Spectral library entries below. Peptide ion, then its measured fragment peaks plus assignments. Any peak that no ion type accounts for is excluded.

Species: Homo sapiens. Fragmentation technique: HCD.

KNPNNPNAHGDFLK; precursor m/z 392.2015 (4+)
129.103  28 y1-H2O
130.086  8 y1-NH3
147.113  13 y1
212.103  18 NP internal
226.119  13 b2-NH3
243.146  7 b2
276.132  8 b5-NH3++
326.146  8 NPN internal
333.507  70 y9+++
358.691  6 y6++
387.946  11 prec-NH3++++
388.196  12 prec-NH3++++ isotope
394.209  6 y7++
407.267  8 y3
437.216  11 b4-NH3
451.232  15 y8++
454.241  19 b4
499.757  100 y9++
548.269  6 y10-NH3++
551.259  17 b5-NH3
568.287  8 b5
579.317  14 y5
716.380  6 y6
787.406  8 y7
Chance of being right: 99%

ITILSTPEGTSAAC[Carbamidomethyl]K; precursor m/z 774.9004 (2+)
129.102  5 y1-H2O
187.144  24 a2
197.128  40 b2-H2O
199.180  20 IL-CO internal
215.138  39 b2
227.175  14 IL internal
307.141  5 y2
310.211  68 b3-H2O
328.222  23 b3
441.304  5 b4
460.708  5 y9++
536.247  6 y5
637.299  5 y6
694.314  23 y7
823.350  6 y8
902.401  8 y9-H2O
920.414  100 y9
1021.456  21 y10
1108.492  71 y11
1221.587  28 y12
Chance of being right: 99%

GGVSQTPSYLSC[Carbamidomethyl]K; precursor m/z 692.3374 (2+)
129.103  27 y1-H2O
130.087  13 y1-NH3
133.044  13 Imm-C(cam)
136.077  41 Imm-Y
147.114  25 y1
169.099  13 VS-H2O internal
187.109  12 VS internal
214.120  26 b3
216.099  38 SQ internal
283.142  12 b4-H2O
301.153  18 b4
307.145  20 y2
317.148  13 SQT internal
394.178  40 y3
469.229  12 y8-H2O++
507.263  16 y4
513.235  10 b6-NH3
670.327  10 y5
854.412  100 y7
955.461  34 y8
1170.544  10 y10
Chance of being right: 99%